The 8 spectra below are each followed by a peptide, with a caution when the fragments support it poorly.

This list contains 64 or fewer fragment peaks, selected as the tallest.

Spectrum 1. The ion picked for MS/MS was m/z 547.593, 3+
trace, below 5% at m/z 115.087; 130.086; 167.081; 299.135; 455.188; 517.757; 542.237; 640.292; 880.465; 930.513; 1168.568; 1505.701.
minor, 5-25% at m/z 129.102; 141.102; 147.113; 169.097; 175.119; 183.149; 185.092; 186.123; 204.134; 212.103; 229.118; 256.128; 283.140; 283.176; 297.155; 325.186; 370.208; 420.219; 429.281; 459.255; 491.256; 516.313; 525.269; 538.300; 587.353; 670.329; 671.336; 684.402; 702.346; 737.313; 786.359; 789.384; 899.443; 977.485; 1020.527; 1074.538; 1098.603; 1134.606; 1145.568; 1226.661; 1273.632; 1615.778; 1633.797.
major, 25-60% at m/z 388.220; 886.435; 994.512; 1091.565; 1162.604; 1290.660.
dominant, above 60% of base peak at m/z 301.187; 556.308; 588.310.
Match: AN[Deamidated]NTAPNAPSNPATGSR
ID confidence: leaning
Alternative assignments: ANN[Deamidated]TAPNAPSNPATGSR (doubtful)
From protein: Putative Surface associated S-layer protein (NCAV_0187, A0A2K5AP30)
Protein's organism: Candidatus Nitrosocaldus
Annotation for the leading candidate:
588.310	y_6
886.435	y_9
420.219	y_4
491.256	y_5
789.384	y_8
175.119	y_1
702.346	y_7
737.313	b_8-H2O
1168.568	y_12
455.188	b_5-H2O

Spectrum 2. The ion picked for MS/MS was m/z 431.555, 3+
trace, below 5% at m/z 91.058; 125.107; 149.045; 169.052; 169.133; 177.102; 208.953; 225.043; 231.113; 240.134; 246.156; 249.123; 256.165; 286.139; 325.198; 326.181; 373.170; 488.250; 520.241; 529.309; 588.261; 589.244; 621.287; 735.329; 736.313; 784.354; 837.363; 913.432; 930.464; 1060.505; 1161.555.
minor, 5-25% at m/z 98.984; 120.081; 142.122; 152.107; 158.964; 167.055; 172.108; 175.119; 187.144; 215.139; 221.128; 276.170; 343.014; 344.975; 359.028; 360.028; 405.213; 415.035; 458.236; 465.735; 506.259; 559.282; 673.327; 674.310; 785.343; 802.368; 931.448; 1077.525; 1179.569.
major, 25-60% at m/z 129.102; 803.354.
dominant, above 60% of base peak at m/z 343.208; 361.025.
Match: LTFKENTDPAR selected as M+1
ID confidence: doubtful
Alternative assignments: LTFKEN[Deamidated]TDPAR (doubtful)
Annotation for the leading candidate:
343.208	y_3
187.144	a_2
931.448	b_8-H2O
559.282	y_5
221.128	int. TF-CO
175.119	y_1
802.368	y_7
1077.525	y_9
120.081	imm. F
276.170	int. FK
215.139	b_2
465.735	y_8^2
458.236	y_4
172.108	y_3^2
673.327	y_6
405.213	int. FKE
785.343	y_7-NH3
506.259	int. TFKE
326.181	y_3-NH3
930.464	y_8
913.432	y_8-NH3
1161.555	y_10-NH3
249.123	int. TF
246.156	y_2
325.198	y_3-H2O
1060.505	y_9-NH3
784.354	y_7-H2O
231.113	int. TF-H2O

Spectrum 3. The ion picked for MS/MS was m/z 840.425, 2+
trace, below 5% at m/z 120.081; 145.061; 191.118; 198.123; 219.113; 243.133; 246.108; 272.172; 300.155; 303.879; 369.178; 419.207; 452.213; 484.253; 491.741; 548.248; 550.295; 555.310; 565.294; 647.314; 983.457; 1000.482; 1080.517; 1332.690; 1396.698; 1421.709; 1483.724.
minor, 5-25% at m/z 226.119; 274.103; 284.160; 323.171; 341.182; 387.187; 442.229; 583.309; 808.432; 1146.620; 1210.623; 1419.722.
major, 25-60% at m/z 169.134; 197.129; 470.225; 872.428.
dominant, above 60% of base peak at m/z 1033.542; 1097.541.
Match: [Delta:H(2)C(2)]-AVSGELPQPQVEM[Oxidation]PR
ID confidence: fairly confident
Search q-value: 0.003
From protein: YNCE-like beta-propeller domain-containing protein (NCAV_0415, A0A2K5APS5)
Protein's organism: Candidatus Nitrosocaldus
Annotation:
1097.541	y_9
1033.542	b_10
470.225	b_5
872.428	y_7
169.134	a_2
197.129	b_2
808.432	y_7-CH4SO
284.160	b_3
274.103	int. SGE
341.182	b_4
226.119	int. PQ
387.187	int. SGEL
1210.623	y_10
442.229	a_5
583.309	b_6
323.171	b_4-H2O
1419.722	y_13-CH4SO
1146.620	y_10-CH4SO
272.172	y_2
452.213	b_5-H2O
243.133	int. EL
1483.724	y_13
419.207	y_3
548.248	y_4
145.061	int. SG
647.314	y_5
300.155	int. GEL
565.294	b_6-H2O
1080.517	y_9-NH3
555.310	a_6
198.123	int. PQ-CO
1000.482	y_8
491.741	y_8-H2O^2
1396.698	y_12
983.457	y_8-NH3
550.295	int. PQPQV
1332.690	y_12-CH4SO
484.253	y_4-CH4SO

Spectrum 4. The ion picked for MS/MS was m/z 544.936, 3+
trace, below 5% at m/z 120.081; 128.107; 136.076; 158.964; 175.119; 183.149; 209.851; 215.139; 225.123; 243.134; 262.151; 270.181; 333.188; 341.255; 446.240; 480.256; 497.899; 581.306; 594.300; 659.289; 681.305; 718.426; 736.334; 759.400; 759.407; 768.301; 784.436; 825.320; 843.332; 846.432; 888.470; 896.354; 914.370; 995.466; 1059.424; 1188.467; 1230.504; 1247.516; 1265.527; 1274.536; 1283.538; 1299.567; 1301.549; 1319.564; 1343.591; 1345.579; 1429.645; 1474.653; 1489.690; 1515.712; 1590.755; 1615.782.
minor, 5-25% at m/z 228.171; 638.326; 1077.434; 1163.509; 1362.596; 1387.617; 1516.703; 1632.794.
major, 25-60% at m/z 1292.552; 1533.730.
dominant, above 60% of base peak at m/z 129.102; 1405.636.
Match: VKIEYAGPDGTFGTR + a sodium ion in place of a proton (+21.982 Da) (site open)
ID confidence: fairly confident
From protein: Putative Surface associated S-layer protein (NCAV_0187, A0A2K5AP30)
Protein's organism: Candidatus Nitrosocaldus
Annotation:
1405.636	y_13
1533.730	y_14
1292.552	y_12
1163.509	y_11
638.326	y_6
1516.703	y_14-NH3
1632.794	precursor
1387.617	y_13-H2O
228.171	b_2
175.119	y_1
1274.536	y_12-H2O
480.256	y_4
120.081	imm. F
243.134	int. IE
333.188	y_3
136.076	imm. Y
215.139	int. IE-CO
341.255	b_3
1515.712	y_14-H2O
225.123	int. IE-H2O
581.306	y_5

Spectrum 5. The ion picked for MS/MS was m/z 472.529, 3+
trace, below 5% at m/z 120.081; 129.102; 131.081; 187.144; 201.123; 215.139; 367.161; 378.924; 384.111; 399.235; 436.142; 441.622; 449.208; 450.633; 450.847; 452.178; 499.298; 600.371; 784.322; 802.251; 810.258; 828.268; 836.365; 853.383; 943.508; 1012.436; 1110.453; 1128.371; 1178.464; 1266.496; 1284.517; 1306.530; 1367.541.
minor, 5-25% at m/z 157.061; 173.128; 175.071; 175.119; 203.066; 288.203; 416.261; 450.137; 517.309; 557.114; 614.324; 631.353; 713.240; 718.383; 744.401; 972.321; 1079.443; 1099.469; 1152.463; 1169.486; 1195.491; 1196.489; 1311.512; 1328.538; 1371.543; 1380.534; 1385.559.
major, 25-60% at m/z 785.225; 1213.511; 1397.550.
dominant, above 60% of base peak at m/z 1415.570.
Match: SDNSDLDNTQIR and a calcium ion in place of two protons (+37.947 Da), position not fixed by the fragments
ID confidence: fairly confident
From protein: Putative Surface associated S-layer protein (NCAV_0187, A0A2K5AP30)
Protein's organism: Candidatus Nitrosocaldus
Annotation:
1415.570	precursor
1213.511	y_10
785.225	b_7
517.309	y_4
1328.538	y_11
175.119	y_1
631.353	y_5
288.203	y_2
416.261	y_3
1311.512	y_11-NH3
1196.489	y_10-NH3
1195.491	y_10-H2O
175.071	a_2
203.066	b_2
1099.469	y_9
614.324	y_5-NH3
1128.371	b_10
449.208	y_7^2
399.235	y_3-NH3
1012.436	y_8
784.322	y_6
499.298	y_4-H2O
367.161	y_9^3

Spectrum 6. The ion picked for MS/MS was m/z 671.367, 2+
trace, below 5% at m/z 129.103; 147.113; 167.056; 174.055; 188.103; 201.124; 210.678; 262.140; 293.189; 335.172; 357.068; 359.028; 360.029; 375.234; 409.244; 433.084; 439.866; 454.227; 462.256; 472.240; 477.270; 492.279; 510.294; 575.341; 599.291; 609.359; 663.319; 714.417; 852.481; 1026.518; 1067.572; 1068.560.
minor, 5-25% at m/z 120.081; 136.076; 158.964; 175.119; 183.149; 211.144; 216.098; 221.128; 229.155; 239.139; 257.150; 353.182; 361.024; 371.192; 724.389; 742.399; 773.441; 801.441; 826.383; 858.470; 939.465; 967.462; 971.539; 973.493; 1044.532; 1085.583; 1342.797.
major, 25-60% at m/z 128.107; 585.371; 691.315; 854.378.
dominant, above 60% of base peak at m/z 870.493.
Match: [Acetyl]-LTNTPPTLTVDK
ID confidence: leaning
Annotation:
870.493	y_8
128.107	a_1
239.139	b_2-H2O
1085.583	y_10
773.441	y_7
971.539	y_9
257.150	b_2
229.155	a_2
216.098	int. TN
353.182	b_3-H2O
371.192	b_3
852.481	y_8-H2O
1067.572	y_10-H2O
462.256	y_4
472.240	b_4
262.140	y_2
1068.560	y_10-NH3
477.270	y_9-H2O^2
409.244	int. PPTL
609.359	int. PPTLTV
510.294	int. PPTLT
188.103	int. TN-CO
147.113	y_1
129.103	y_1-H2O
575.341	y_5
201.124	int. TV
454.227	b_4-H2O

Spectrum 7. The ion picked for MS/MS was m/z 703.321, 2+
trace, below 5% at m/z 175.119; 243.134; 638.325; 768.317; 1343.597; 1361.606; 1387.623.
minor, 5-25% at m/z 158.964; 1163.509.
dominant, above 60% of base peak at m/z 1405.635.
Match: IEYAGPDGTFGTR with a sodium ion in place of a proton (+21.982 Da) (unlocalised)
ID confidence: tentative
Annotation:
1405.635	precursor
1163.509	y_11
768.317	b_7
638.325	y_6
175.119	y_1
243.134	b_2

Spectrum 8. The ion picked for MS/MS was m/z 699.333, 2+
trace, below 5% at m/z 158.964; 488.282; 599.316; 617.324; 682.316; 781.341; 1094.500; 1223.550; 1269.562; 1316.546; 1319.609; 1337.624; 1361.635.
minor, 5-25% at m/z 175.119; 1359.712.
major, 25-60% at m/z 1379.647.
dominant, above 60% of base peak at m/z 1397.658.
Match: KKEEVEEAIER and a calcium ion in place of two protons (+37.947 Da), position not fixed by the fragments
ID confidence: tentative
Annotation:
1397.658	precursor
175.119	y_1
1223.550	b_10
781.341	b_6
599.316	y_5-H2O
1094.500	b_9
1269.562	y_10
488.282	y_4
617.324	y_5

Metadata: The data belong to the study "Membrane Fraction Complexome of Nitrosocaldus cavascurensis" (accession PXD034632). Organism(s): Candidatus Nitrosocaldus cavascurensis. The study investigates the subunit composition of the archaeal ammonia monooxygenase (AMO) complex using blue-native PAGE complexome profiling of membrane protein complexes. This dataset covers the thermophilic ammonia-oxidizing archaeon Nitrosocaldus cavascurensis, grown as a bioreactor batch culture; selected gel bands from one membrane preparation were analysed by mass spectrometry. Digested with trypsin. Instrument used: Q Exactive HF. These are deconvoluted peaks, so an ion of higher charge, the precursor included, can appear at its 1+ m/z.